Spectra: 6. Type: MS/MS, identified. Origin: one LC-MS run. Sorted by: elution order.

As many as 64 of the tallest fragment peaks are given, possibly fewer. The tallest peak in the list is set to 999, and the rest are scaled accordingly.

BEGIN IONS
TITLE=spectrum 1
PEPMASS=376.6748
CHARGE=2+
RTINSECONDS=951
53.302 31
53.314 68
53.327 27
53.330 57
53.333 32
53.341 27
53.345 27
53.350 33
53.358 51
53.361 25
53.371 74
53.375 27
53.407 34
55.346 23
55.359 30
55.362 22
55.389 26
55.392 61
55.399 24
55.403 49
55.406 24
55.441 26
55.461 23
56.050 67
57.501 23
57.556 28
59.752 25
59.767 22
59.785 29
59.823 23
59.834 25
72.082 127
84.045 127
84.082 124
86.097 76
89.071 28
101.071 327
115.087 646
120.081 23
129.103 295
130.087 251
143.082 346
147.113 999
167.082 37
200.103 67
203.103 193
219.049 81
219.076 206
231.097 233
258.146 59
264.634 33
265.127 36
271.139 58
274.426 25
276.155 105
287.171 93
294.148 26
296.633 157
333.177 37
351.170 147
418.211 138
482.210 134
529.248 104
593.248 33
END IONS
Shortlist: {"AAQMGM(+15.99)K": "99%"}
Mods: oxidation on M6; Observed mass: 751.335 Da
Labelled peaks: {"147.113": "y1", "115.087": "a2", "143.082": "b2", "101.071": "Q immonium", "129.103": "y1-H2O", "130.087": "y1-NH3", "351.170": "y3", "418.211": "y4-CH4SO", "482.210": "y4", "84.045": "Q-NH3 immonium", "84.082": "K-NH3 immonium", "287.171": "y3-CH4SO", "200.103": "internal AQ", "271.139": "b3", "593.248": "y5-NH3", "294.148": "y2"}

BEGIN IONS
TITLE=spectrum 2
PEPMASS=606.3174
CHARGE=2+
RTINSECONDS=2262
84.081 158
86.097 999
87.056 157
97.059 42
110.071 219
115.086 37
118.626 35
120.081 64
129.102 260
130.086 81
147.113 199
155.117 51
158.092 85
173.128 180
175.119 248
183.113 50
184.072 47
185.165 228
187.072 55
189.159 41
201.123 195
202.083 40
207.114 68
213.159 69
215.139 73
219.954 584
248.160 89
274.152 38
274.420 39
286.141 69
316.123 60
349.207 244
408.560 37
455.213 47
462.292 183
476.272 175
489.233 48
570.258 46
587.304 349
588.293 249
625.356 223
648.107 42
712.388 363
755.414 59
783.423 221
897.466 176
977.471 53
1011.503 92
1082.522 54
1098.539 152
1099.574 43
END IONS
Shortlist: {"LSNNASYLTTK": "99%"}
Mods: none; Observed mass: 1210.620 Da
Labelled peaks: {"86.097": "L/I immonium", "712.388": "y6", "129.102": "y1-H2O", "349.207": "y3", "625.356": "y5", "783.423": "y7", "147.113": "y1", "201.123": "b2", "462.292": "y4", "173.128": "a2", "897.466": "y8", "84.081": "K-NH3 immonium", "87.056": "N immonium", "1098.539": "y10", "1011.503": "y9", "248.160": "y2", "130.086": "y1-NH3", "215.139": "internal LT", "316.123": "internal SNN", "183.113": "b2-H2O", "184.072": "internal SN-H2O", "202.083": "internal SN"}

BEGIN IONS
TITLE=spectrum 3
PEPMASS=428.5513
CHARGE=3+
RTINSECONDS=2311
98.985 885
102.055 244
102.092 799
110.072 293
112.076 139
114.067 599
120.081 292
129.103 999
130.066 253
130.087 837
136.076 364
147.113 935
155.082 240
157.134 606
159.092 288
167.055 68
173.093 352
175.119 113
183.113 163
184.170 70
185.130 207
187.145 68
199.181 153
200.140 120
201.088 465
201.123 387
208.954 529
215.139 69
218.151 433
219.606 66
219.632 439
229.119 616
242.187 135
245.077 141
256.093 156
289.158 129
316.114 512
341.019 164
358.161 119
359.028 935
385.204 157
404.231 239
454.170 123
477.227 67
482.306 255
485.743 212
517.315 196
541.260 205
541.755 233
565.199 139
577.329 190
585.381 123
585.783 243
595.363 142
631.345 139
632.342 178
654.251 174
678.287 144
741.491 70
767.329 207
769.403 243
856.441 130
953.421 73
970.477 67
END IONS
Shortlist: {"LAENSHDIWAK": "99%"}
Mods: none; Observed mass: 1282.632 Da
Labelled peaks: {"129.103": "y1-H2O", "147.113": "y1", "130.087": "y1-NH3", "157.134": "a2", "218.151": "y2", "201.123": "y2-NH3", "110.072": "H immonium", "159.092": "W immonium", "102.055": "E immonium", "769.403": "y6", "585.783": "y10(2+)", "404.231": "y3", "541.755": "y9-NH3(2+)", "485.743": "y8(2+)", "767.329": "b7", "185.130": "b2", "541.260": "y9-H2O(2+)", "517.315": "y4", "632.342": "y5", "385.204": "y6(2+)", "856.441": "y7", "454.170": "internal NSHD", "200.140": "y2-H2O", "477.227": "y8-NH3(2+)", "970.477": "y8"}

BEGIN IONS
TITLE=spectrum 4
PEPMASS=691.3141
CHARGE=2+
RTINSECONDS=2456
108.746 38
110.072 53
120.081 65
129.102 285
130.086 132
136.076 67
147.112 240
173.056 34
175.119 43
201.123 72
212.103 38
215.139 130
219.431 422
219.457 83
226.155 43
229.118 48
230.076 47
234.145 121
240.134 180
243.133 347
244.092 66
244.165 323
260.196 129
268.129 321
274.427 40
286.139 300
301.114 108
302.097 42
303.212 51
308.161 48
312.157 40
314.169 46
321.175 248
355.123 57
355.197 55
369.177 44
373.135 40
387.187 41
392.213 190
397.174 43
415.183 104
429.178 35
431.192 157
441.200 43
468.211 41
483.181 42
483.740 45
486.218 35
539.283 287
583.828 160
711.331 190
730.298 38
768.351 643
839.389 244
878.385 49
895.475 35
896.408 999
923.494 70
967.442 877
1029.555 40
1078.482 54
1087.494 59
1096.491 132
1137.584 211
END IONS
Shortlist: {"GDLEAGAGGDFASSK": "99%"}
Mods: none; Observed mass: 1380.614 Da
Labelled peaks: {"896.408": "y10", "967.442": "y11", "768.351": "y8", "243.133": "internal LE", "268.129": "b3-H2O", "286.139": "b3", "539.283": "y5", "129.102": "y1-H2O", "321.175": "y3", "839.389": "y9", "147.112": "y1", "711.331": "y7", "392.213": "y4", "1096.491": "y12", "130.086": "y1-NH3", "215.139": "internal LE-CO", "234.145": "y2", "301.114": "internal AGGD", "415.183": "b4", "201.123": "internal DL-CO", "120.081": "F immonium", "1078.482": "y12-H2O", "229.118": "internal DL", "230.076": "internal GGD", "314.169": "internal LEA", "397.174": "b4-H2O", "468.211": "b5-H2O", "387.187": "a4", "486.218": "b5", "173.056": "b2"}

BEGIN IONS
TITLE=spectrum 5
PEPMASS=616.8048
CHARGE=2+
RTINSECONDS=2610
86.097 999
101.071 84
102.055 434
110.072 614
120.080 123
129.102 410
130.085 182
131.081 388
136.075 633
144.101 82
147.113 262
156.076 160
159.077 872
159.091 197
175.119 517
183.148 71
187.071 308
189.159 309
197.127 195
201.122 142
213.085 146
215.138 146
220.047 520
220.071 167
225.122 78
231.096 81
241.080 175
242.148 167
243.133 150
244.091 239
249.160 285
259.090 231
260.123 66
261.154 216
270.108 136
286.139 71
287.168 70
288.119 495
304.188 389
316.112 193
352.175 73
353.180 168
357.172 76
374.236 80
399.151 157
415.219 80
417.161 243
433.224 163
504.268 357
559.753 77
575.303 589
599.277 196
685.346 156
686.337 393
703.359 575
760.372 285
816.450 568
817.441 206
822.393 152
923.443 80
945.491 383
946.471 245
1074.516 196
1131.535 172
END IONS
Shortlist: {"ETADLQAEIDK": "99%"}
Mods: none; Observed mass: 1231.595 Da
Labelled peaks: {"86.097": "L/I immonium", "575.303": "y5", "703.359": "y6", "816.450": "y7", "288.119": "internal TAD", "102.055": "a1", "129.102": "y1-H2O", "686.337": "y6-NH3", "504.268": "y4", "147.113": "y1", "417.161": "b4", "130.085": "y1-NH3", "399.151": "b4-H2O", "685.346": "y6-H2O", "213.085": "b2-H2O", "270.108": "internal TAD-H2O", "101.071": "Q immonium", "231.096": "b2"}

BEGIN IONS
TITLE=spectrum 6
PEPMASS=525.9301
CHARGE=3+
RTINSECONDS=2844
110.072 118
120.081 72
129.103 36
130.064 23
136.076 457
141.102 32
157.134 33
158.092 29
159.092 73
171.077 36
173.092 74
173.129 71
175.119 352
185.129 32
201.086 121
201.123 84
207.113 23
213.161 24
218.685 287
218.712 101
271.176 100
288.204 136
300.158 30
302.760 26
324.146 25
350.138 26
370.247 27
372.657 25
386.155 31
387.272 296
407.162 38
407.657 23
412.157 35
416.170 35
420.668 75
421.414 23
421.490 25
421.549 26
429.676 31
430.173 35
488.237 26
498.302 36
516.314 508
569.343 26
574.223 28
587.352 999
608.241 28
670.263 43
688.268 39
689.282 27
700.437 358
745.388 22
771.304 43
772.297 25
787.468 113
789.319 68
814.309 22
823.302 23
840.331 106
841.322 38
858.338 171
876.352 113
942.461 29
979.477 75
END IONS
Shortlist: {"YGDHTNTSLAEVLR": "99%"}
Mods: none; Observed mass: 1574.768 Da
Labelled peaks: {"587.352": "y5", "516.314": "y4", "136.076": "Y immonium", "700.437": "y6", "175.119": "y1", "387.272": "y3", "858.338": "b8-H2O", "288.204": "y2", "201.086": "internal AE", "110.072": "H immonium", "876.352": "b8", "787.468": "y7", "271.176": "y2-NH3", "201.123": "internal SL", "173.092": "internal AE-CO", "173.129": "internal SL-CO", "789.319": "b7", "771.304": "b7-H2O", "670.263": "b6-H2O", "688.268": "b6", "498.302": "y4-H2O", "157.134": "internal LA-CO", "185.129": "internal LA", "386.155": "b7-H2O(2+)", "429.676": "b8-H2O(2+)", "300.158": "internal AEV", "158.092": "y1-NH3", "574.223": "b5", "370.247": "y3-NH3", "569.343": "y5-H2O", "772.297": "b7-NH3", "213.161": "internal VL"}

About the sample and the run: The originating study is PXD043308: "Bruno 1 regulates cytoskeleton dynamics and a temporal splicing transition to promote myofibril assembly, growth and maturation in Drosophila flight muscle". The sample was obtained from Drosophila melanogaster. The study examines how the CELF family RNA-binding protein Bruno 1 (Bru1) controls myofibril assembly, growth and maturation and a developmental splicing transition in Drosophila indirect flight muscle. Whole-proteome label-free mass spectrometry compared control (w1118) and bru1 mutant (bru1M2) flight muscle at 72 h after puparium formation and in 1-day adults, with 4 biological replicates per genotype, alongside mRNA-Seq. Experimental condition: material: flight muscle. Digestion protease: trypsin. Spectra were acquired by HCD fragmentation; the instrument was Q Exactive HF.